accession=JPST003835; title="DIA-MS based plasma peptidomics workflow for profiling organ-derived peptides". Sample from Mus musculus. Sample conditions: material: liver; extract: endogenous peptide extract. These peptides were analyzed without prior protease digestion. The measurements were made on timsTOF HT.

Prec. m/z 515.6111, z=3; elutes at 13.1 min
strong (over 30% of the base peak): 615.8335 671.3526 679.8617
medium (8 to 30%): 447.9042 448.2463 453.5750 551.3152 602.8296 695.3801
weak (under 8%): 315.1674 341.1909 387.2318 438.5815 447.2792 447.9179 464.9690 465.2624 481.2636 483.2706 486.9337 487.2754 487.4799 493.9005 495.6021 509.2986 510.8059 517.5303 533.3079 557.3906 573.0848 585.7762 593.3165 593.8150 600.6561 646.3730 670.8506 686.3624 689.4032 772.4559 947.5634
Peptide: SVQESLERKFGKH, 99%
Molecular formula: C67H109N21O21 | Precursor error: +0.5 ppm | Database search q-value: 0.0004 | Source protein: Glutamate dehydrogenase 1, mitochondrial (Glud1, P26443) | Taxon: Mus musculus | Neutral mass: 1543.811 Da | Order not fixed by the main ion series: S1-V2, S5-E7, R8-F10, G11-K12
Peak identities: y3 at 341.1909, y6 at 772.4559, y9^2 at 551.3152, y10^2 at 615.8335, y11^2 at 679.8617, y11^3 at 453.5750, b3 at 315.1674, b10^2 at 602.8296, b12^2 at 695.3801, y11-18^2 at 670.8506, y11-17^2 at 671.3526, b10-18^2 at 593.8150, b12-18^2 at 686.3624